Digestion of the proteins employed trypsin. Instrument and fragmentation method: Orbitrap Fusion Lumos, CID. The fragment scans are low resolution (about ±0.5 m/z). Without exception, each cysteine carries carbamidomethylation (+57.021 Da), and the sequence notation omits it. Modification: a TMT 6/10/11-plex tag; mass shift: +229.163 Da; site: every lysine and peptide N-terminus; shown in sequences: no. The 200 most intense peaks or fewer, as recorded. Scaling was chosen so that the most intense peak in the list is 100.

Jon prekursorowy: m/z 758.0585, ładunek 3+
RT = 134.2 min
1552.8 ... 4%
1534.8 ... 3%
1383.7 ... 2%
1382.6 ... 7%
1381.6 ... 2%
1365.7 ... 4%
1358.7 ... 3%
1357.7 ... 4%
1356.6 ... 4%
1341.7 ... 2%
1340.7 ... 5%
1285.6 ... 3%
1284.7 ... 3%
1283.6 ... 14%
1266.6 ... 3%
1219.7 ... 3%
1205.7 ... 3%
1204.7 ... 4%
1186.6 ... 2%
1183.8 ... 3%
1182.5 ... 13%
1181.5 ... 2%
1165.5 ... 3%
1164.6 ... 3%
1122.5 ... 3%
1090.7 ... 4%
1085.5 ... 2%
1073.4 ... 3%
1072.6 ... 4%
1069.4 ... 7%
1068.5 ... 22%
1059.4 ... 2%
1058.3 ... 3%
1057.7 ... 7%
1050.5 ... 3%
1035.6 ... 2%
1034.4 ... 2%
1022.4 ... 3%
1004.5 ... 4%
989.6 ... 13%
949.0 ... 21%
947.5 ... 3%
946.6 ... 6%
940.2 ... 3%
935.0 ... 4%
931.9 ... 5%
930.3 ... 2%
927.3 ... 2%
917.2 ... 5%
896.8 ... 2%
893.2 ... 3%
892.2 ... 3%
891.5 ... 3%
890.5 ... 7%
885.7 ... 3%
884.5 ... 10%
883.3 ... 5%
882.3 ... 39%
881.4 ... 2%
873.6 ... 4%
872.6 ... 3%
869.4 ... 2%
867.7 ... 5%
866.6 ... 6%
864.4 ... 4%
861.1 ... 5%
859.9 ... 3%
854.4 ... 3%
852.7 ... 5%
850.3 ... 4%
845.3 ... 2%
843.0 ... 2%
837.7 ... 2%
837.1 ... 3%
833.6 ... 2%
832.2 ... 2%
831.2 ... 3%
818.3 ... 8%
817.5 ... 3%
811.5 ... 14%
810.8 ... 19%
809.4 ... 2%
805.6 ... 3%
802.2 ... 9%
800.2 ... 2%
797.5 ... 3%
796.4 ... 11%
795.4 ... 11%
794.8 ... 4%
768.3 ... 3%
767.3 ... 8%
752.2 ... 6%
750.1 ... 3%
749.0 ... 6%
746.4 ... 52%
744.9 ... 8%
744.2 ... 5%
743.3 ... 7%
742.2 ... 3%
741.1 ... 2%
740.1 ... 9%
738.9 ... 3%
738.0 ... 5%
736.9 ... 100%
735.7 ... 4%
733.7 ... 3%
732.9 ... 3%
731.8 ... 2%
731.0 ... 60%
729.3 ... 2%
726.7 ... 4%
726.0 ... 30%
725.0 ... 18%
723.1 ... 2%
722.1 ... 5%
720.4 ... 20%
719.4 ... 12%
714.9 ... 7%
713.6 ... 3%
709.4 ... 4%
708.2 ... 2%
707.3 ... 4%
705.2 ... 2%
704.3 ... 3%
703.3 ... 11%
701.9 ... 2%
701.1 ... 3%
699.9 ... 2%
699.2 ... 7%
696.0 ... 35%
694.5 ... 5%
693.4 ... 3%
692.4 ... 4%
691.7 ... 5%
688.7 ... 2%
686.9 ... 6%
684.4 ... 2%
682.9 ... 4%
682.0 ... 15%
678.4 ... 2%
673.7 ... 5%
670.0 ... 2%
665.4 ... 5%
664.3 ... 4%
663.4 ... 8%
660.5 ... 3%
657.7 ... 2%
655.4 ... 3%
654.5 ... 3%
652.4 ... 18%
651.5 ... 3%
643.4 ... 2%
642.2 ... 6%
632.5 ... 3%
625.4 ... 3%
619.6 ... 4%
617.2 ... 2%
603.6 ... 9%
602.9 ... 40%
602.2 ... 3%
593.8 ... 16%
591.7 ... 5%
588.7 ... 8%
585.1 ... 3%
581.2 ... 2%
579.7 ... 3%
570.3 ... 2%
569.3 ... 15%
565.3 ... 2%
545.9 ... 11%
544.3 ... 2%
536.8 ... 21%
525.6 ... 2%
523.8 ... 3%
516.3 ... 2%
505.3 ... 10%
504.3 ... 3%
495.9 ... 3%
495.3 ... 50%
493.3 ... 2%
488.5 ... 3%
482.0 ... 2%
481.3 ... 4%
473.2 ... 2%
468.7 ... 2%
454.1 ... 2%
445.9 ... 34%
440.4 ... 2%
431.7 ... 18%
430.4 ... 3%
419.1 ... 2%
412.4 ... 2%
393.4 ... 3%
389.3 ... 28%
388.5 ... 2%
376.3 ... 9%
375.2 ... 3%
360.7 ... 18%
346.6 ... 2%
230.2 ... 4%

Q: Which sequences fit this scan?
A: PIEHGIITNWDDM[+15.9949]EK
Assignment confidence: very strong

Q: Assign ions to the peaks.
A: 376.3 y1, 505.3 y2, 652.4 y3, 767.3 y4, 882.3 y5, 1068.5 y6, 1182.5 y7, 1283.6 y8, 569.3 b3, 989.6 b7, 495.3 b7^2+, 1090.7 b8, 545.9 b8^2+, 1204.7 b9, 602.9 b9^2+, 696.0 b10^2+, 810.8 b12^2+, 884.5 b13^2+, 949.0 b14^2+, 864.4 y5-H2O, 1050.5 y6-H2O, 536.8 b8-H2O^2+, 593.8 b9-H2O^2+, 802.2 b12-H2O^2+, 746.4 y10-H2O^2+ or b5-NH3, 570.3 b3 isotope, 768.3 y4 isotope, 883.3 y5 isotope, 1069.4 y6 isotope, 1205.7 b9 isotope, 1284.7 y8 isotope